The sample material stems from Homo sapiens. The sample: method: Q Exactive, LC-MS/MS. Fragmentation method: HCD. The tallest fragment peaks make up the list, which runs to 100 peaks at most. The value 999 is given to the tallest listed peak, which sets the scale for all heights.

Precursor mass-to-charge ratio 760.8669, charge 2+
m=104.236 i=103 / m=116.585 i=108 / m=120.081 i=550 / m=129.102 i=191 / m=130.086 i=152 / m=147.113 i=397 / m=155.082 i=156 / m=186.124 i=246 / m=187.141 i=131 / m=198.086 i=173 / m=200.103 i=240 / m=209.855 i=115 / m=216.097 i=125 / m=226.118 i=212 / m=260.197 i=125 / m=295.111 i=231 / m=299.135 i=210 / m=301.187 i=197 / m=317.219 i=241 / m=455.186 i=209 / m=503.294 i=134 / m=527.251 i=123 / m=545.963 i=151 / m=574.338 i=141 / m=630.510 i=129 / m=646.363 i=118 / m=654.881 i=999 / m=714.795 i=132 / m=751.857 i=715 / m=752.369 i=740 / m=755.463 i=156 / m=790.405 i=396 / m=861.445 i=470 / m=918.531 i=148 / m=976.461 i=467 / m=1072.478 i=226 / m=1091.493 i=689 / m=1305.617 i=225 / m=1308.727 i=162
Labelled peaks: {"147.113": "y1", "260.197": "y2", "317.219": "y3", "503.294": "y4", "574.338": "y5", "790.405": "y7", "861.445": "y8", "976.461": "y9", "1091.493": "y10", "1305.617": "y12", "216.097": "b2", "129.102": "y1-H2O", "130.086": "y1-NH3", "198.086": "b2-H2O", "299.135": "b3-H2O", "527.251": "b5-H2O", "751.857": "parent-H2O^2+"}
First choice: QSTLDDATDAWGIK
Estimated confidence: 0.99
Calculated monoisotopic mass: 1519.7155 Da
Precursor error: +2.5 ppm
Explained intensity: 48%
Bonds covered: 10 of 13
From protein: Stomatin (STOM, P27105)
Protein's organism: Homo sapiens
Observed mass: 1519.719 Da
Order taken from the database: Q1-S2, T3-L4, T8-D9